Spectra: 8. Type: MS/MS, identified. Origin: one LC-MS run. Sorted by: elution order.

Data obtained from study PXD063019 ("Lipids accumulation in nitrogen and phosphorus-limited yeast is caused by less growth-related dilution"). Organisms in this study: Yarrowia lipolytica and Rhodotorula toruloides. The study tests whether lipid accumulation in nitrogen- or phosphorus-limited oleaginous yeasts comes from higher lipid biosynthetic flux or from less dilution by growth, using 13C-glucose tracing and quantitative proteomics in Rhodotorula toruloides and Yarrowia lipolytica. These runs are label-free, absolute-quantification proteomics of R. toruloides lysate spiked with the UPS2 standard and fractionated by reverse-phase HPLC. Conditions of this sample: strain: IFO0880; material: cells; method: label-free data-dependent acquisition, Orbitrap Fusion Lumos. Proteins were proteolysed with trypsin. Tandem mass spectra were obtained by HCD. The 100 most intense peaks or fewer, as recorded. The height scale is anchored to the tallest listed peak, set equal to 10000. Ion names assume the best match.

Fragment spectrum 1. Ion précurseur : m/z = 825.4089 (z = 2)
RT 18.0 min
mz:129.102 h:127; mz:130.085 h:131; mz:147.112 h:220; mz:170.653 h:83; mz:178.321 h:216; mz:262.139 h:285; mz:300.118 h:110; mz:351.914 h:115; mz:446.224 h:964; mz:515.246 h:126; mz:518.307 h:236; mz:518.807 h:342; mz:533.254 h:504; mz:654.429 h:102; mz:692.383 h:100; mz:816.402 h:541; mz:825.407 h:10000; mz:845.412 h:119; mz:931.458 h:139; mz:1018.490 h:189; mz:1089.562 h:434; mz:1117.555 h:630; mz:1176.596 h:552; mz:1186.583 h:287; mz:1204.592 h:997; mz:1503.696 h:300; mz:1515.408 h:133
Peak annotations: 147.112 is y1 +K | 262.139 is y2 +D | 446.224 is y4 +PS | 533.254 is y5 +S | 931.458 is b9 | 1018.490 is b10 +S | 1117.555 is b11 +V | 1204.592 is b12 +S | 1503.696 is b15 +PSD | 129.102 is y1-H2O | 130.085 is y1-NH3 | 515.246 is y5-H2O | 1186.583 is b12-H2O | 1089.562 is a11 | 1176.596 is a12 | 816.402 is p-H2O++ | 825.407 is p++ | 300.118 is PSD internal
Putative IDs:
- ARQNLSSSSSVSPSDK [90%]
Calculated monoisotopic mass: 1648.8016 Da | Bonds covered: 6 of 15 | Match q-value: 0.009 | Precursor neutral mass: 1648.803 Da

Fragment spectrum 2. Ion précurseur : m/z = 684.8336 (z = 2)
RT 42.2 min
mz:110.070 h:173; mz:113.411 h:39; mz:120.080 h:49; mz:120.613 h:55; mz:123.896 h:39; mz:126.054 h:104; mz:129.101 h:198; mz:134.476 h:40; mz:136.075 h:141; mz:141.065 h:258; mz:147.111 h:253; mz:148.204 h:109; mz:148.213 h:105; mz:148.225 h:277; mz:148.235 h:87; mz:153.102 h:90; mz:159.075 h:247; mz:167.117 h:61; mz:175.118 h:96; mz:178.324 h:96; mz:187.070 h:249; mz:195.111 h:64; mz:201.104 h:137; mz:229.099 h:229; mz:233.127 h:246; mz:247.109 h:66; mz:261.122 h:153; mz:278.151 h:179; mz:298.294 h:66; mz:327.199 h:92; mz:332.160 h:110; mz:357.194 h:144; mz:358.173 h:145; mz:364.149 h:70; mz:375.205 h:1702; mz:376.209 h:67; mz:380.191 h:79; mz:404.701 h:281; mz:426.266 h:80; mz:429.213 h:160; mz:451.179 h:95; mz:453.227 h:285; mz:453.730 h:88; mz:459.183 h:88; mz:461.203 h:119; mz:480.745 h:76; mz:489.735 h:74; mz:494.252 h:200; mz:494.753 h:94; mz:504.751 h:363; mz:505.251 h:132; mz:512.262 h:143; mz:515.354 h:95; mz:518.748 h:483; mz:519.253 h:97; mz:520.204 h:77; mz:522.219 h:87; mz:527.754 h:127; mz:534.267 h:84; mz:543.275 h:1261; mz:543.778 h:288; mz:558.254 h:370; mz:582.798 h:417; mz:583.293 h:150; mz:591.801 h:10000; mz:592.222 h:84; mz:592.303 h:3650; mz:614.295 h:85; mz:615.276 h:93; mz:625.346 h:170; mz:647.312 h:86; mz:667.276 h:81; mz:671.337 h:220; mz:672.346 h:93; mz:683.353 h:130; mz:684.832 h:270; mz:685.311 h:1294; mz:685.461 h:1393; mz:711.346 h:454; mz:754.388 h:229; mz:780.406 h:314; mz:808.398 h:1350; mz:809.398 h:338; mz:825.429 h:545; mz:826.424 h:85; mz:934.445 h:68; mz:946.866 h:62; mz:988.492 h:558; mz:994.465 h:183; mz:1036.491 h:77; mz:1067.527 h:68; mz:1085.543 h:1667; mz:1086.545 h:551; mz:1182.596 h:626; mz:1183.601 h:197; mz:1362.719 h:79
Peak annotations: 147.111 is y1 +K | 278.151 is y2 +M | 375.205 is y3 +P | 512.262 is y4 +H | 625.346 is y5 +L | 754.388 is y6 +E | 825.429 is y7 +A | 988.492 is y8 +Y | 1085.543 is y9 +P | 543.275 is y9++ | 1182.596 is y10 +P | 591.801 is y10++ | 187.070 is b2 +GE | 615.276 is b6 | 994.465 is b9 +ELH | 129.101 is y1-H2O | 261.122 is y2-NH3 | 357.194 is y3-H2O | 358.173 is y3-NH3 | 494.252 is y4-H2O | 808.398 is y7-NH3 | 404.701 is y7-NH3++ | 1067.527 is y9-H2O | 534.267 is y9-H2O++ | 582.798 is y10-H2O++ | 647.312 is y11-H2O++ | 159.075 is a2 | 684.832 is p++ | 167.117 is PP-CO internal | 195.111 is PP internal | 201.104 is PM-CO internal | 229.099 is PM internal | 332.160 is PYA internal | 364.149 is YAE internal | 380.191 is ELH internal | 429.213 is PPYA internal | 461.203 is PYAE internal | 558.254 is PPYAE internal | 671.337 is PPYAEL internal | 711.346 is PYAELH internal | 110.070 is imm H | 136.075 is imm Y | 376.209 is y3 13C | 543.778 is y9++ 13C | 592.303 is y10++ 13C | 672.346 is PPYAEL internal 13C | 809.398 is y7-NH3 13C | 1086.545 is y9 13C | 1183.601 is y10 13C
Putative IDs:
- GEPPYAELHPMK [99%]
Calculated monoisotopic mass: 1367.6544 Da | Bonds covered: 10 of 11 | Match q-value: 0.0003 | Precursor neutral mass: 1367.653 Da

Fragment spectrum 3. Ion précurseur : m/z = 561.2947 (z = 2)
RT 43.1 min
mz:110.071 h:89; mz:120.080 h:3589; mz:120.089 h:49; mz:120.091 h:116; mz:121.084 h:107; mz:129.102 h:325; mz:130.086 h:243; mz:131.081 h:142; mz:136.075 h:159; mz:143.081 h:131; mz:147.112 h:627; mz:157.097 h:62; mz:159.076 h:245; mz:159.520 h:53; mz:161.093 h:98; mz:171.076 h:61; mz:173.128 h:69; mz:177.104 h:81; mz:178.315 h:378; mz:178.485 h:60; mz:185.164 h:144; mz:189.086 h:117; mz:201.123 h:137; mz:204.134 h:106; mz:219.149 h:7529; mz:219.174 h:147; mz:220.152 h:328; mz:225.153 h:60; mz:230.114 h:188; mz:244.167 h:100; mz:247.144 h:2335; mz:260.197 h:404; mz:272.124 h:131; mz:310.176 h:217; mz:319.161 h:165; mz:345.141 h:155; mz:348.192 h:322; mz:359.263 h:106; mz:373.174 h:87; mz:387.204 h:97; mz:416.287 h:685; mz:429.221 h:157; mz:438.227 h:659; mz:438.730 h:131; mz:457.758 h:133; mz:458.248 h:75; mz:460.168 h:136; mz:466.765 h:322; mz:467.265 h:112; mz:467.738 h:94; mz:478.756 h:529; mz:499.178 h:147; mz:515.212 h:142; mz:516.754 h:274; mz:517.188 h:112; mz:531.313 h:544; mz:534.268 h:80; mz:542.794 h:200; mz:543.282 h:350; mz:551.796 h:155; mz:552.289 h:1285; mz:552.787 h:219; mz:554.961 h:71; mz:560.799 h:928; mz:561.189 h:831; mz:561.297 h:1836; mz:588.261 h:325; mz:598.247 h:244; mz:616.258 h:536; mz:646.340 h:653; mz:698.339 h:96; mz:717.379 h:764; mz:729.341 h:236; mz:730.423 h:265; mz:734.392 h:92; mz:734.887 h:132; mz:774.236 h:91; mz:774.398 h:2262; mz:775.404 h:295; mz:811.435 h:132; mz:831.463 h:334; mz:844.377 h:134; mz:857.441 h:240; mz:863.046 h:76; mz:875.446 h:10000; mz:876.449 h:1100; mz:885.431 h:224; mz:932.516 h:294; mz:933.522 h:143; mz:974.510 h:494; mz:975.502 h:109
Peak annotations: 147.112 is y1 +K | 260.197 is y2 +I | 359.263 is y3 +V | 416.287 is y4 +G | 531.313 is y5 +D | 646.340 is y6 +D | 717.379 is y7 +A | 774.398 is y8 +G | 875.446 is y9 +T | 438.227 is y9++ | 974.510 is y10 +V | 247.144 is b2 +FV | 348.192 is b3 +T | 129.102 is y1-H2O | 130.086 is y1-NH3 | 857.441 is y9-H2O | 429.221 is y9-H2O++ | 478.756 is y10-H2O++ | 387.204 is b4-H2O | 844.377 is b9-H2O | 219.149 is a2 | 552.289 is p-H2O++ | 561.297 is p++ | 131.081 is TG-CO internal | 157.097 is GV internal | 159.076 is TG internal | 173.128 is VT-CO internal | 201.123 is VT internal | 230.114 is TGA internal | 272.124 is DGV internal | 345.141 is TGAD internal | 120.080 is imm F | 121.084 is imm F 13C | 220.152 is a2 13C | 438.730 is y9++ 13C | 552.787 is p-H2O++ 13C | 775.404 is y8 13C | 876.449 is y9 13C
Putative IDs:
- FVTGADDGVIK [99%]
Calculated monoisotopic mass: 1120.5764 Da | Bonds covered: 10 of 10 | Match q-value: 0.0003 | Precursor neutral mass: 1120.575 Da

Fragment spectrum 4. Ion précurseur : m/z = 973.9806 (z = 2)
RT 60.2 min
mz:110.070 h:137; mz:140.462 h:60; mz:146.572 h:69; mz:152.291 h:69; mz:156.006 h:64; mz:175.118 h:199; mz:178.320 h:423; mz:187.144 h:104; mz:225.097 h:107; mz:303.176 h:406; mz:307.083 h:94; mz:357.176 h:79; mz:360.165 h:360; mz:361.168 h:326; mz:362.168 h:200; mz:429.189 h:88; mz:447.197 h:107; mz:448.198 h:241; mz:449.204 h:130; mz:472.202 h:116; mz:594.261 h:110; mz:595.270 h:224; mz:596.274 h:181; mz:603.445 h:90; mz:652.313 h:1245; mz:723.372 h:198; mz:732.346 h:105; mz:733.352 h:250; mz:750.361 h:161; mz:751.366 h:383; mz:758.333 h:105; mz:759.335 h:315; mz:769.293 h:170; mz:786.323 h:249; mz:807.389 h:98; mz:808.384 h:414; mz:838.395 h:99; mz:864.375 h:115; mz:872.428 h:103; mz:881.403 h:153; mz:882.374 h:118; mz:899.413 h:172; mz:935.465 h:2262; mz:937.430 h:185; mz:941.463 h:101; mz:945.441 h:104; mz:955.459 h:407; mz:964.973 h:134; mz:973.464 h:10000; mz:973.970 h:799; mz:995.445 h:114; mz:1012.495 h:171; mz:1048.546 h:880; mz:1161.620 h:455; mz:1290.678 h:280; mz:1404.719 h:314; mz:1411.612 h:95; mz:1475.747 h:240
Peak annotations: 175.118 is y1 +R | 303.176 is y2 +Q | 652.313 is y5 +PHD | 935.465 is y8 +PSV | 1048.546 is y9 +L | 1161.620 is y10 +I | 1290.678 is y11 +E | 1404.719 is y12 +N | 1475.747 is y13 +A | 472.202 is b5 | 786.323 is b8 +ANE | 899.413 is b9 +I | 1012.495 is b10 +L | 769.293 is b8-NH3 | 881.403 is b9-H2O | 882.374 is b9-NH3 | 758.333 is a8 | 964.973 is p-H2O++ | 357.176 is NEI internal | 110.070 is imm H
Putative IDs:
- GDLDAANEILPSVPHDQR [99%]
Calculated monoisotopic mass: 1945.9494 Da | Bonds covered: 9 of 17 | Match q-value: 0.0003 | Precursor neutral mass: 1945.947 Da

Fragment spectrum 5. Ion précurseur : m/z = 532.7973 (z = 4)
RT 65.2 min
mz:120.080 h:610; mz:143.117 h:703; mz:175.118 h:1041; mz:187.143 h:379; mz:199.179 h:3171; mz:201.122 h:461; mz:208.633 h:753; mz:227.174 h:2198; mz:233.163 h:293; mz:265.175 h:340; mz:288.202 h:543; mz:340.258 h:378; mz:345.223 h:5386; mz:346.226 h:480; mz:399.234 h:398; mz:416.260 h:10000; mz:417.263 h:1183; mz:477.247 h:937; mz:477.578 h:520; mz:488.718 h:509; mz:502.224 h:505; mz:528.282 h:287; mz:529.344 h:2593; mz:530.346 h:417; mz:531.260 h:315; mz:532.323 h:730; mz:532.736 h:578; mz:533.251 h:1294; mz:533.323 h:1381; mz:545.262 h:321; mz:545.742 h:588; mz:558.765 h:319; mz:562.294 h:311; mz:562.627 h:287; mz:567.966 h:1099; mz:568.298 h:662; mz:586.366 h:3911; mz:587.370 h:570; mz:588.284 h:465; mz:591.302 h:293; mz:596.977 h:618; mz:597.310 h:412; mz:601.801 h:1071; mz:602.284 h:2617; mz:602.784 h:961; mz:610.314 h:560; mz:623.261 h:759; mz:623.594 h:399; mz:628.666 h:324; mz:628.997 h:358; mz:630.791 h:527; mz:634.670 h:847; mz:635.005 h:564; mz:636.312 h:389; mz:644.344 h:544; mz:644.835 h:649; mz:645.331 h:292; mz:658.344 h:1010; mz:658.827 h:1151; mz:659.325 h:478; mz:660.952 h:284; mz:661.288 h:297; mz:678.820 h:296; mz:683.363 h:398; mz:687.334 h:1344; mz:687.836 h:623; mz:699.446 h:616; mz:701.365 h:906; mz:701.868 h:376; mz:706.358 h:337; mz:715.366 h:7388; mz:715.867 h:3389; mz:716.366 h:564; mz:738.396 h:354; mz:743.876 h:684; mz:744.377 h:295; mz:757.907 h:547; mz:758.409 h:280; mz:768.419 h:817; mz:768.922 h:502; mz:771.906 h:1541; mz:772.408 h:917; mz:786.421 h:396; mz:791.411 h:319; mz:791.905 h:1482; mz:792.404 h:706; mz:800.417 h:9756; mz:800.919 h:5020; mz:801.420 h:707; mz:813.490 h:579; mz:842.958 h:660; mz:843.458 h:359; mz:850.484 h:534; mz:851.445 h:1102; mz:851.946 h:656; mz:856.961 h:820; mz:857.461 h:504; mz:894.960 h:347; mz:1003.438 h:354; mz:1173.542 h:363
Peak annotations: 175.118 is y1 +R | 288.202 is y2 +I | 345.223 is y3 +G | 416.260 is y4 +A | 208.633 is y4++ | 529.344 is y5 +I | 265.175 is y5++ | 586.366 is y6 +G | 699.446 is y7 +L | 813.490 is y8 +N | 738.396 is y13++ | 851.445 is y15++ +PE | 567.966 is y15+++ | 894.960 is y16++ +S | 596.977 is y16+++ | 634.670 is y17+++ +L | 227.174 is b2 +LL | 340.258 is b3 +L | 528.282 is b9++ | 601.801 is b10++ +M[+15.9949] | 658.344 is b11++ +I | 715.366 is b12++ +N | 477.247 is b12+++ | 771.906 is b13++ +L | 800.417 is b14++ +G | 856.961 is b15++ +I | 399.234 is y4-NH3 | 706.358 is b12-H2O++ | 791.411 is b14-H2O++ | 791.905 is b14-NH3++ | 199.179 is a2 | 201.122 is LS internal | 346.226 is y3 13C | 417.263 is y4 13C | 477.578 is b12+++ 13C | 530.346 is y5 13C | 568.298 is y15+++ 13C | 587.370 is y6 13C | 597.310 is y16+++ 13C | 635.005 is y17+++ 13C | 715.867 is b12++ 13C | 716.366 is b12++ 13C2 | 772.408 is b13++ 13C | 792.404 is b14-NH3++ 13C | 800.919 is b14++ 13C | 801.420 is b14++ 13C2 | 851.946 is y15++ 13C | 857.461 is b15++ 13C
Putative IDs:
- LLLSPEHHQM[+15.9949]INLGIAGIR [99%]
Calculated monoisotopic mass: 2127.1623 Da | Bonds covered: 14 of 18 | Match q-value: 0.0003 | Precursor neutral mass: 2127.160 Da

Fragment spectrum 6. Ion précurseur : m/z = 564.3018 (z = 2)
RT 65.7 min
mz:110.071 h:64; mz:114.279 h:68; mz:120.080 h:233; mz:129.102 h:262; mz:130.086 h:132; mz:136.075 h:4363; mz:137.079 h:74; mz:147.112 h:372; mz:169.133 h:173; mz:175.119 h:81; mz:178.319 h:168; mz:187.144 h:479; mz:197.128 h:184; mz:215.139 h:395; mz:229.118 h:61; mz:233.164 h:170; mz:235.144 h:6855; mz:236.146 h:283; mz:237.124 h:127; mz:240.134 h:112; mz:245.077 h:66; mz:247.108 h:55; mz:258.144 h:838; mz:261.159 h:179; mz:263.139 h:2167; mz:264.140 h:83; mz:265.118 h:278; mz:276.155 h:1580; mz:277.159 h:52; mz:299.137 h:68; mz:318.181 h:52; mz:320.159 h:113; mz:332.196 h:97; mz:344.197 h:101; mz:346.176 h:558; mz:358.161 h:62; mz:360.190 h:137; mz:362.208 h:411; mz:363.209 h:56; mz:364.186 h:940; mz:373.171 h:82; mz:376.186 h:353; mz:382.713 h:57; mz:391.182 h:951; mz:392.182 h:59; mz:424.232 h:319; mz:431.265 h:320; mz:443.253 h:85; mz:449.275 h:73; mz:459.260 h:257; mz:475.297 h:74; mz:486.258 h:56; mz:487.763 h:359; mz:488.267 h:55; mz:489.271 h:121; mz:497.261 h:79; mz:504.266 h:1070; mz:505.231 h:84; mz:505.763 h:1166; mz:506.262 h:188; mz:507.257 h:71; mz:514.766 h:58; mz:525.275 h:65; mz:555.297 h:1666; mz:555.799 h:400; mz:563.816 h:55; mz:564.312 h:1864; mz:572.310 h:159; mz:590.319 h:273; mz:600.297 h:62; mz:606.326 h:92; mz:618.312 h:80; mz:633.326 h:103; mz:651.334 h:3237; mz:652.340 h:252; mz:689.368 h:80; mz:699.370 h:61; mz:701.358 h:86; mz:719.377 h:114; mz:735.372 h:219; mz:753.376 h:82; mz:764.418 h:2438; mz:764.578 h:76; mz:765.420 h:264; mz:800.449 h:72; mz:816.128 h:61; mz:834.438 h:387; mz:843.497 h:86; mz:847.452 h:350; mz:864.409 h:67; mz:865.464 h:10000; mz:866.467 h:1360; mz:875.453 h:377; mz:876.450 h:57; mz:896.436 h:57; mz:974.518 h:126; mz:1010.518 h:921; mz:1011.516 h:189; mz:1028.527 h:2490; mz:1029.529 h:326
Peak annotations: 147.112 is y1 +K | 276.155 is y2 +E | 391.182 is y3 +D | 504.266 is y4 +L | 651.334 is y5 +F | 764.418 is y6 +L | 382.713 is y6++ | 865.464 is y7 +T | 1028.527 is y8 +Y | 514.766 is y8++ | 263.139 is b2 +VY | 364.186 is b3 +T | 129.102 is y1-H2O | 130.086 is y1-NH3 | 258.144 is y2-H2O | 373.171 is y3-H2O | 486.258 is y4-H2O | 633.326 is y5-H2O | 847.452 is y7-H2O | 424.232 is y7-H2O++ | 1010.518 is y8-H2O | 505.763 is y8-H2O++ | 346.176 is b3-H2O | 459.260 is b4-H2O | 606.326 is b5-H2O | 834.438 is b7-H2O | 235.144 is a2 | 555.297 is p-H2O++ | 187.144 is TL-CO internal | 197.128 is TL-H2O internal | 215.139 is TL internal | 229.118 is LD internal | 233.164 is LF-CO internal | 237.124 is YT-CO internal | 245.077 is DE internal | 247.108 is YT-H2O internal | 261.159 is LF internal | 265.118 is YT internal | 344.197 is TLF-H2O internal | 358.161 is LDE internal | 362.208 is TLF internal | 376.186 is FLD internal | 489.271 is LFLD internal | 505.231 is FLDE internal | 120.080 is imm F | 136.075 is imm Y | 137.079 is imm Y 13C | 236.146 is a2 13C | 264.140 is b2 13C | 277.159 is y2 13C | 363.209 is TLF internal 13C | 392.182 is y3 13C | 506.262 is y8-H2O++ 13C | 555.799 is p-H2O++ 13C | 652.340 is y5 13C | 765.420 is y6 13C | 866.467 is y7 13C | 1011.516 is y8-H2O 13C | 1029.529 is y8 13C
Putative IDs:
- VYTLFLDEK [99%]
Calculated monoisotopic mass: 1126.5910 Da | Bonds covered: 8 of 8 | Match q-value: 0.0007 | Precursor neutral mass: 1126.589 Da

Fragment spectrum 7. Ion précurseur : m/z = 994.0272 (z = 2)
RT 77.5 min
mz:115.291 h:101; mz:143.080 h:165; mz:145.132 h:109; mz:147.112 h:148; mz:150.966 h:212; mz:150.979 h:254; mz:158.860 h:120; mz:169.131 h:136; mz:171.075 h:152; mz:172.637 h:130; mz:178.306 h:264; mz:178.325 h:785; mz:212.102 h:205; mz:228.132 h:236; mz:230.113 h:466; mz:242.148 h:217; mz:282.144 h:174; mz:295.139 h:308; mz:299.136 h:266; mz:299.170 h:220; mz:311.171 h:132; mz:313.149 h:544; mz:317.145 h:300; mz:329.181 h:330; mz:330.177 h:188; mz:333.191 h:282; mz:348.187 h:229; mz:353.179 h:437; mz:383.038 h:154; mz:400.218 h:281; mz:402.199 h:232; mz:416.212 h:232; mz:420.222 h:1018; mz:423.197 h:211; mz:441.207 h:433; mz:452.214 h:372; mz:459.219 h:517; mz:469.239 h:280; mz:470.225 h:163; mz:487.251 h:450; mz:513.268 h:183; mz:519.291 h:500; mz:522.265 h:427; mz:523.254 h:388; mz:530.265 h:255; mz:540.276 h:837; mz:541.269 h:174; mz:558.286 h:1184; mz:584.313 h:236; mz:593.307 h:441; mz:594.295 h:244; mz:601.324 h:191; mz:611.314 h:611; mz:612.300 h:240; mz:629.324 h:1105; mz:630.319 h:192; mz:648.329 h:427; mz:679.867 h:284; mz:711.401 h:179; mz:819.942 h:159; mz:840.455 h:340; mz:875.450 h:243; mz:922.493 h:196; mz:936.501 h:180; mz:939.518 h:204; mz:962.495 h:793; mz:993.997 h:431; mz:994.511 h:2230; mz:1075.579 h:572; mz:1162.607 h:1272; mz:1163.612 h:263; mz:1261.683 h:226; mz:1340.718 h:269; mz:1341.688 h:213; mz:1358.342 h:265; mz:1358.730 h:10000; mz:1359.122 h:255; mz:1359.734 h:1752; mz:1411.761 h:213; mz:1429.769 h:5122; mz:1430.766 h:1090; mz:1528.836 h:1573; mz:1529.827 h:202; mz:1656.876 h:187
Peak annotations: 147.112 is y1 +K | 333.191 is y2 +W | 420.222 is y3 +S | 519.291 is y4 +V | 648.329 is y5 +E | 875.450 is y7 +NI | 962.495 is y8 +S | 1075.579 is y9 +L | 1162.607 is y10 +S | 1261.683 is y11 +V | 1358.730 is y12 +P | 679.867 is y12++ | 1429.769 is y13 +A | 1528.836 is y14 +V | 1656.876 is y15 +Q | 143.080 is b2 +AA | 230.113 is b3 +S | 459.219 is b5 +TQ | 558.286 is b6 +V | 629.324 is b7 +A | 630.319 is y5-H2O | 1340.718 is y12-H2O | 1341.688 is y12-NH3 | 1411.761 is y13-H2O | 819.942 is y15-H2O++ | 212.102 is b3-H2O | 313.149 is b4-H2O | 441.207 is b5-H2O | 540.276 is b6-H2O | 541.269 is b6-NH3 | 611.314 is b7-H2O | 612.300 is b7-NH3 | 601.324 is a7 | 228.132 is QV internal | 299.136 is STQ-H2O internal | 299.170 is QVA internal | 311.171 is TQV-H2O internal | 317.145 is STQ internal | 329.181 is TQV internal | 400.218 is TQVA internal | 402.199 is SLSN internal | 416.212 is STQV internal | 1163.612 is y10 13C | 1359.734 is y12 13C | 1430.766 is y13 13C | 1529.827 is y14 13C
Putative IDs:
- AASTQVAPVSLSNIEVSWK [99%]
Calculated monoisotopic mass: 1986.0422 Da | Bonds covered: 16 of 18 | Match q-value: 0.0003 | Precursor neutral mass: 1986.040 Da

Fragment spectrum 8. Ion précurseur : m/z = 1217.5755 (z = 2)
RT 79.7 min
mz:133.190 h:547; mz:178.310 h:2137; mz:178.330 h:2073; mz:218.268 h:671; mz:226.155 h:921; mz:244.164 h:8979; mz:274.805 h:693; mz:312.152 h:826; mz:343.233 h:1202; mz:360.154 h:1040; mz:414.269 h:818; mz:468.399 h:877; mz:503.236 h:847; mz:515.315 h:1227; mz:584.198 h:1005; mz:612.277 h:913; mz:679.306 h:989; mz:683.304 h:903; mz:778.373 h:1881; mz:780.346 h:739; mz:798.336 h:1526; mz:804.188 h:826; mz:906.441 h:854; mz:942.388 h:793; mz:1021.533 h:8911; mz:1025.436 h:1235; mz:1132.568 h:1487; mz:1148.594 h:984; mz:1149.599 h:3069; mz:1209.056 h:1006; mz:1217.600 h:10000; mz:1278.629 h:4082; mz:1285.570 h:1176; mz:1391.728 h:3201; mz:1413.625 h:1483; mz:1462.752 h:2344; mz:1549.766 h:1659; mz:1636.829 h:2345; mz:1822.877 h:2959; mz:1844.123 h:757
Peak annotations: 244.164 is y2 +PK | 343.233 is y3 +V | 414.269 is y4 +A | 515.315 is y5 +T | 1021.533 is y9 | 1149.599 is y10 +Q | 1278.629 is y11 +E | 1391.728 is y12 +L | 1462.752 is y13 +A | 1549.766 is y14 +S | 1636.829 is y15 +S | 1822.877 is y17 +AD | 612.277 is b5 | 683.304 is b6 +A | 798.336 is b7 +D | 1285.570 is b12 | 1413.625 is b13 +Q | 226.155 is y2-H2O | 1132.568 is y10-NH3 | 1025.436 is b10-H2O | 1209.056 is p-NH3++ | 360.154 is PFD internal | 679.306 is PFDFTA internal
Putative IDs:
- LTSYM[+15.9949]ADSSALEQPFDFTAVPK [99%]
Calculated monoisotopic mass: 2433.1410 Da | Bonds covered: 13 of 21 | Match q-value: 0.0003 | Precursor neutral mass: 2433.136 Da